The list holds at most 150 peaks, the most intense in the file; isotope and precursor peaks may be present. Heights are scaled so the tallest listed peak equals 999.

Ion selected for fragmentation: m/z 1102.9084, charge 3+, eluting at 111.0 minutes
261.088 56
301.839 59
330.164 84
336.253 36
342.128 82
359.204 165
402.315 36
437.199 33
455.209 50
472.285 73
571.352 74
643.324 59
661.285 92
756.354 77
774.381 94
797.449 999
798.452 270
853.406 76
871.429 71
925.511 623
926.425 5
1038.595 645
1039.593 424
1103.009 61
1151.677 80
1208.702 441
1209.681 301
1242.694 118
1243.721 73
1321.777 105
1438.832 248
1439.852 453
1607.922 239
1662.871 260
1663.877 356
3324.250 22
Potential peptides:
#1 MEIDTLAPTILESTEPDELGIIQPEVISPR - 0.90
Modified residues: none; Molecular formula: C145H240N34O51S; Calculated mass: 3305.6952 Da; Matched intensity: 64%; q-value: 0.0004; Protein match: Histone acetyltransferase (SMACR_03416, A0A8S8ZGQ4); Location: 920-949; Protein's organism: Sordaria macrospora; Order not shown by the fragments: M1-E2, I3-A7, T9-E18, P24-E25, S28-R30
Ions assigned: y7 (797.449), y9 (1038.595), y8 (925.511), y11 (1208.702), y9 M+1 (1039.593), y7 M+1 (798.452), y3 (359.204), y12 (1321.777), b7 (774.381), internal IDT (330.164), internal EPD (342.128), y10 (1151.677), b7-H2O (756.354), b8-H2O (853.406), y5 (571.352), y4 (472.285), b8 (871.429), b2 (261.088)

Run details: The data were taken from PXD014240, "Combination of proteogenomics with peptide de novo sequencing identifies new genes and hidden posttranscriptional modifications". The sample was obtained from Sordaria macrospora. Recorded for this sample: strain: R19027 (wild type); genotype: wild type; genome: PRJNA391581; material: mycelium; time: 7 days; medium: BMM liquid medium; method: trypsin digestion, pH 8. The sample was digested using trypsin.